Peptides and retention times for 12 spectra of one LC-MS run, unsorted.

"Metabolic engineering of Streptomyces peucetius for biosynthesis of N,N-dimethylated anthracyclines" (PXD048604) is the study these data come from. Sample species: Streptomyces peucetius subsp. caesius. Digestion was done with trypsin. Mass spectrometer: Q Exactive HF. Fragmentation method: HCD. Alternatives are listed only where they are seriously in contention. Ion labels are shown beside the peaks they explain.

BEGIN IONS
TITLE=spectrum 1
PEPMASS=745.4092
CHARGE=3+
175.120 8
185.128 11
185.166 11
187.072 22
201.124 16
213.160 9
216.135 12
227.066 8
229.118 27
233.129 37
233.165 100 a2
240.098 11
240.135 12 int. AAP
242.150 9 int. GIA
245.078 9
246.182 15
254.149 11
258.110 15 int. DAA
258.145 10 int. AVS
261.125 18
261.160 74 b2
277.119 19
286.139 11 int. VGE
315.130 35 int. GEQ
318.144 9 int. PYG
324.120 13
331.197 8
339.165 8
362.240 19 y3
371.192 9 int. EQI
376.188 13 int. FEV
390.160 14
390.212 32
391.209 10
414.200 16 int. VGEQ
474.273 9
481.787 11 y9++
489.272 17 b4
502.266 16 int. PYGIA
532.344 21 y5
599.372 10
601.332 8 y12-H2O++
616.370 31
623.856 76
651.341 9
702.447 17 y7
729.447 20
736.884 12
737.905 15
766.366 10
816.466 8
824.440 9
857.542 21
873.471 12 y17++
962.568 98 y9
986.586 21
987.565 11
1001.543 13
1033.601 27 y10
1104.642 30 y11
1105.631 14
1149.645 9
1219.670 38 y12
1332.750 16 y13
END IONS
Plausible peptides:
  LFEVVGEQIDAAPYGIAVSKK, 0.99
Retention time: 55.1 min

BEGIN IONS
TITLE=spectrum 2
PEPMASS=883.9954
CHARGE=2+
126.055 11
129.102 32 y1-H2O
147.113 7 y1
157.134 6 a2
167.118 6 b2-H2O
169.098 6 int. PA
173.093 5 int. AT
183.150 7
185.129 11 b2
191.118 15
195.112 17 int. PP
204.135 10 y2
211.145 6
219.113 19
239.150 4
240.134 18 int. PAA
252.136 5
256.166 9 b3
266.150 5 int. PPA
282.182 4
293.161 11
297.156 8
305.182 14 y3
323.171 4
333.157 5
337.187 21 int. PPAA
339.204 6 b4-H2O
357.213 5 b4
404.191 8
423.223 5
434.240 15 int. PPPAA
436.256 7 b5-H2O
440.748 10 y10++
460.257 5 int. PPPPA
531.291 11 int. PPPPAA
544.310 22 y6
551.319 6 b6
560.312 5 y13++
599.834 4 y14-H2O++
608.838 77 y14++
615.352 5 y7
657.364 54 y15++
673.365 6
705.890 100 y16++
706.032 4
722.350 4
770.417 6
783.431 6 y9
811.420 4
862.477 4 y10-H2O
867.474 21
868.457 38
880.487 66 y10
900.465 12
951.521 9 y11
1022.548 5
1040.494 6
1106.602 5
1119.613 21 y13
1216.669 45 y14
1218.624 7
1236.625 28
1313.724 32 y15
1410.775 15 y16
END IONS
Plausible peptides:
  IAATPPPPAAPPAAPAATGK, 0.99
Retention time: 32.4 min

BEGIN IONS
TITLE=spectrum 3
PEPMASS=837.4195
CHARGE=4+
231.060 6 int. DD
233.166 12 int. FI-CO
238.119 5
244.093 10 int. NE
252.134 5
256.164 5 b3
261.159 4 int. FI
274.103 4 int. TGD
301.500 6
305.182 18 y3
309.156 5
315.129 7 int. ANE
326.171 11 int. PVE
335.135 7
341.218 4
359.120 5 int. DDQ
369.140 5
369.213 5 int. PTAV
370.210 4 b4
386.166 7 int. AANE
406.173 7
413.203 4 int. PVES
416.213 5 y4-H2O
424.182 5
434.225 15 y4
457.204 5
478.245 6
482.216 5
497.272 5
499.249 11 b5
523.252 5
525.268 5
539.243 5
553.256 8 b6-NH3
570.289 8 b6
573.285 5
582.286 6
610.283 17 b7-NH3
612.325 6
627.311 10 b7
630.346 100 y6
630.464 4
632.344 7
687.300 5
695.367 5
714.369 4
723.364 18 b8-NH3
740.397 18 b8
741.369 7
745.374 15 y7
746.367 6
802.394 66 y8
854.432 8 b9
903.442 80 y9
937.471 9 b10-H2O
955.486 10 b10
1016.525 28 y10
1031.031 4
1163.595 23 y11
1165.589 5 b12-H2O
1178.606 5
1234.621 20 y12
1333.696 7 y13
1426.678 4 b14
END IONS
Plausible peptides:
  IAANEAGINTLDDQFNGPTAVAFITGDPVESAK, 0.99
Retention time: 64.5 min

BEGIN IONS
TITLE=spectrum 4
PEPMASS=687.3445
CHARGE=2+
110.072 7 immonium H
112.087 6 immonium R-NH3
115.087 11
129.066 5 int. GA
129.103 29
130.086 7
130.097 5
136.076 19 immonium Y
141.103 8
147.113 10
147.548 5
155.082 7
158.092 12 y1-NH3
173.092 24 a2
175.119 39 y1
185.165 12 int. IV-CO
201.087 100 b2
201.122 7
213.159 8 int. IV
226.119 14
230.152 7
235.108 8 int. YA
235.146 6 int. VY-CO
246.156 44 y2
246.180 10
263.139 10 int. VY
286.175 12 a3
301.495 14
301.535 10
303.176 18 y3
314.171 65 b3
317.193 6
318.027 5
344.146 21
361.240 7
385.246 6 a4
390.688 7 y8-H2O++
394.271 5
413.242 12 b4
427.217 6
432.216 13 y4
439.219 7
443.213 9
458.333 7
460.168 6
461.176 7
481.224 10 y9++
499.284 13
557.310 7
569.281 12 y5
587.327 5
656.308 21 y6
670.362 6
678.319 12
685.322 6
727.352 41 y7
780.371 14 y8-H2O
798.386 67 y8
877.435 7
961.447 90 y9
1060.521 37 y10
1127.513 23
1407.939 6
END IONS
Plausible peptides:
  AEIVYAASHEGAR, 0.99
Retention time: 25.8 min

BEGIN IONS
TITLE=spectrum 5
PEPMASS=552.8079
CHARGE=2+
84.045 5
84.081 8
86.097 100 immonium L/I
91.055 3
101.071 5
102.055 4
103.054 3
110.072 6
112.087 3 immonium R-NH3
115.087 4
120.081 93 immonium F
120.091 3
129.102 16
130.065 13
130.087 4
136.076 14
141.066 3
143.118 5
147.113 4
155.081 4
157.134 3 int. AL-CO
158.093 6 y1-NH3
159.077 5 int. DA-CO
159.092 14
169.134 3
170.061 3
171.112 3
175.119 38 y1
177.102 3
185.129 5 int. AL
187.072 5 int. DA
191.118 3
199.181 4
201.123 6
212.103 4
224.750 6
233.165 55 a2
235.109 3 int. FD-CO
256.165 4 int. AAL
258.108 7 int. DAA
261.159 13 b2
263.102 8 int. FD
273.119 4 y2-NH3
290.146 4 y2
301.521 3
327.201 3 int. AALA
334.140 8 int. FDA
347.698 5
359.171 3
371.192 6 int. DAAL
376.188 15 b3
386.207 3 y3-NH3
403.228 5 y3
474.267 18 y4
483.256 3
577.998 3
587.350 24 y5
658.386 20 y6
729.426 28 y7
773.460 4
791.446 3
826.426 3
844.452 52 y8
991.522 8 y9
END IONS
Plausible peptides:
  LFDAALALDR, 0.99
Retention time: 51.5 min

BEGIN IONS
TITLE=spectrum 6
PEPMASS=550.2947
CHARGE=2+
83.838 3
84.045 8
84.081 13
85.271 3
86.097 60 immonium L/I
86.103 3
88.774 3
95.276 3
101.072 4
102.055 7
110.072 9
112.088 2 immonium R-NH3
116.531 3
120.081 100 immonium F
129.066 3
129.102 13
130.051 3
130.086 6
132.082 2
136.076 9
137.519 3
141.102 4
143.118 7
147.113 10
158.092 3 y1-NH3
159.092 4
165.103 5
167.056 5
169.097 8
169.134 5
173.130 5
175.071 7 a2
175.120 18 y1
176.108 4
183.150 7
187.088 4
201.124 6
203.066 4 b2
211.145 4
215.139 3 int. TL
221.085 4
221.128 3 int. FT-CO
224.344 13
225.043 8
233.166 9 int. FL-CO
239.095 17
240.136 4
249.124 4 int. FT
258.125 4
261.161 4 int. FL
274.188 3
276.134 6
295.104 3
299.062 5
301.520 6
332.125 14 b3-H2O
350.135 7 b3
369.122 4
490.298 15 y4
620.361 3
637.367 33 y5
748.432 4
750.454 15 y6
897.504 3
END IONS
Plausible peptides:
  DSFLFTLTR, 0.99
Retention time: 59.8 min

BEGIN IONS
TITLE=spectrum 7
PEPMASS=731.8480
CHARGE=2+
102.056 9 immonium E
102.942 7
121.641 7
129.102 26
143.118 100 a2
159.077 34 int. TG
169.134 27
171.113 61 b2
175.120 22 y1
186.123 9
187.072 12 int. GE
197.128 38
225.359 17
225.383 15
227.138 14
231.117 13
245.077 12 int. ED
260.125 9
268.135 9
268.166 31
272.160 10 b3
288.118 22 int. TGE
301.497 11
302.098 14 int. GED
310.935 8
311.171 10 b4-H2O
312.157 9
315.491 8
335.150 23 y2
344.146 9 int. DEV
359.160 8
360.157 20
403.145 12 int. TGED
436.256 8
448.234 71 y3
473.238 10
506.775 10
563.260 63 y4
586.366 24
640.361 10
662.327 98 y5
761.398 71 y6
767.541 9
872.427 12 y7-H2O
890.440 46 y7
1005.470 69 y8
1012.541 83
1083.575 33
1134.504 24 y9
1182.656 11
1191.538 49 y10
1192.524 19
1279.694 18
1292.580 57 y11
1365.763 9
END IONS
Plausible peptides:
  AVTGEDEVVDLC(+57.02)R, 0.99
Retention time: 37.9 min

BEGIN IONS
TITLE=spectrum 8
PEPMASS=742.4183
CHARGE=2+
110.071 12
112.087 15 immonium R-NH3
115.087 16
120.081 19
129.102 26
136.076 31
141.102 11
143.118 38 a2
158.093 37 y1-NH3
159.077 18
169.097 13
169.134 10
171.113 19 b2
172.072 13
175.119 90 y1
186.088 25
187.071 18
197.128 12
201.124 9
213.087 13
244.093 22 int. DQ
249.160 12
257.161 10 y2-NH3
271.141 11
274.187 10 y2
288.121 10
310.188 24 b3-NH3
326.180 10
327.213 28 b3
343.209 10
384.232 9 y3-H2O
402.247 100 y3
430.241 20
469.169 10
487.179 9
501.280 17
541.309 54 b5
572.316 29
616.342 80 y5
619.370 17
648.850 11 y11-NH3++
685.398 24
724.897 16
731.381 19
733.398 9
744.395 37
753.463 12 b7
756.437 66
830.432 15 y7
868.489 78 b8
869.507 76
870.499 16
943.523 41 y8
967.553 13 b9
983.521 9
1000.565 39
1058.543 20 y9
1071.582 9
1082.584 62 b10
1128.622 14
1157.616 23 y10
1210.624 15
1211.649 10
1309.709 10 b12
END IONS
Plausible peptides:
  GIRVDLVDVDQVR, 0.99
Retention time: 45.5 min

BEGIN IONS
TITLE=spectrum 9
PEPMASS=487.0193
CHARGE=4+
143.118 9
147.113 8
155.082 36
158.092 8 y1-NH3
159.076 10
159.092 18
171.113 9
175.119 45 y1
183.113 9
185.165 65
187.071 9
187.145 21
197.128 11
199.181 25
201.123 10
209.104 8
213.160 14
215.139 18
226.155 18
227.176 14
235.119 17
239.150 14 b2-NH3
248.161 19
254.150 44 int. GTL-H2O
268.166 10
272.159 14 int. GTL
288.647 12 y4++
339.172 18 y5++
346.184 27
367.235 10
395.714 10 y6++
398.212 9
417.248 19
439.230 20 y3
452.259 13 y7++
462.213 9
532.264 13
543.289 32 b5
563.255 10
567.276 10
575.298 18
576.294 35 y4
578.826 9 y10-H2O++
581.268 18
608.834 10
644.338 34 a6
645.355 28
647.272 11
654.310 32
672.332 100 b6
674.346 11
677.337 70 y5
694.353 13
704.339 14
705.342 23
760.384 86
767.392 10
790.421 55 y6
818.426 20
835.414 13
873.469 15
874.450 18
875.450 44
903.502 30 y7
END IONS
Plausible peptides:
  VRETGEVGTLLITHYTR, 0.99
Retention time: 42.1 min

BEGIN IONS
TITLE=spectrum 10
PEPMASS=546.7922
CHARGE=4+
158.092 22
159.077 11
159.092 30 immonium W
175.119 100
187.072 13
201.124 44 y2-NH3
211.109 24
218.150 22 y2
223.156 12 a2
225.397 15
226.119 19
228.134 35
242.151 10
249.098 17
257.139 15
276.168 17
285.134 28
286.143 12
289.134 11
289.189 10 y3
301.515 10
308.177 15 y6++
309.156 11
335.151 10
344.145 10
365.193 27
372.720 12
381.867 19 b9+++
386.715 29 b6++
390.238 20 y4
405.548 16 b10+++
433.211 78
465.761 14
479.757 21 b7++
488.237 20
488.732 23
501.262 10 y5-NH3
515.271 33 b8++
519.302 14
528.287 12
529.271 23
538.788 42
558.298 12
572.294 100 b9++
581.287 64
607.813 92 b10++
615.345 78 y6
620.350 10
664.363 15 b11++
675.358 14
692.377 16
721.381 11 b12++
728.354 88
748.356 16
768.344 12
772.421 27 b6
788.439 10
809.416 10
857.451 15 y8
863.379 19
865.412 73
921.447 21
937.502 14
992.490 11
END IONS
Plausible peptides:
  HIRVEHWANALNQPQTAAK, 0.99
Retention time: 31.7 min

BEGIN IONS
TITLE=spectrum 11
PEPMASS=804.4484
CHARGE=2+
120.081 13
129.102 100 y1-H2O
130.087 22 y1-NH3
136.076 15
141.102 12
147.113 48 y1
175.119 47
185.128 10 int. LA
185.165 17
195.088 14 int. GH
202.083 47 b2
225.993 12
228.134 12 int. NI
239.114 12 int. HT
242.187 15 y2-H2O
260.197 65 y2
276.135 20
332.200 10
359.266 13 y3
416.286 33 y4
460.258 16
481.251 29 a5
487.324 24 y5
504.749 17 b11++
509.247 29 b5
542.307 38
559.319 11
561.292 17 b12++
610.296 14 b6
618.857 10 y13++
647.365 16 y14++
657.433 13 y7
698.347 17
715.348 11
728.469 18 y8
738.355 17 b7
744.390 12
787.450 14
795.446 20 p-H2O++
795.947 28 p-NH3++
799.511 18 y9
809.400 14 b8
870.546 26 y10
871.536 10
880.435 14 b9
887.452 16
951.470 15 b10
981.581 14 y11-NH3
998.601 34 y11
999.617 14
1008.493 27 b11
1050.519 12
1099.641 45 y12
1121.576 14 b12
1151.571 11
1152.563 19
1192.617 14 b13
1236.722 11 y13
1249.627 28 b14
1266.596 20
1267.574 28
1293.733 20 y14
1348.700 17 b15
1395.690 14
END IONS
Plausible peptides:
  SNIGHTQAAAGLAGVIK, 0.99
Retention time: 38.1 min

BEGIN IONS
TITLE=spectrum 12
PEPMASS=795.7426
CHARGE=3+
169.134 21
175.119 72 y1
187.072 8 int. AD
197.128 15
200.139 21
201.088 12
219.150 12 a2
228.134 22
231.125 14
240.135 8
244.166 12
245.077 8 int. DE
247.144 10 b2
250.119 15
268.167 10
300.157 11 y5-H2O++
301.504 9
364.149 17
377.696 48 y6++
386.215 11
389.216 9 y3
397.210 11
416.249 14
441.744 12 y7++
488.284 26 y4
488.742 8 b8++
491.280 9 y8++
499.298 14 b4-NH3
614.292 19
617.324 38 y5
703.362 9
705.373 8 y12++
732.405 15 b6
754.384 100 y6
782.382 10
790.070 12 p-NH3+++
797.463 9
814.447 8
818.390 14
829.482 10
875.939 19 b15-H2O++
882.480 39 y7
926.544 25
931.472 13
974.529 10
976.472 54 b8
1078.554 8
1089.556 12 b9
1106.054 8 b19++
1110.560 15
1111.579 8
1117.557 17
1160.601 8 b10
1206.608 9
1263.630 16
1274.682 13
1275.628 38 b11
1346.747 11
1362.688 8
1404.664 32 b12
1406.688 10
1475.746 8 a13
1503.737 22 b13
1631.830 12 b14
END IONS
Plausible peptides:
  VFLRTDEDLADEVKHEVVDR, 0.99
Retention time: 48.6 min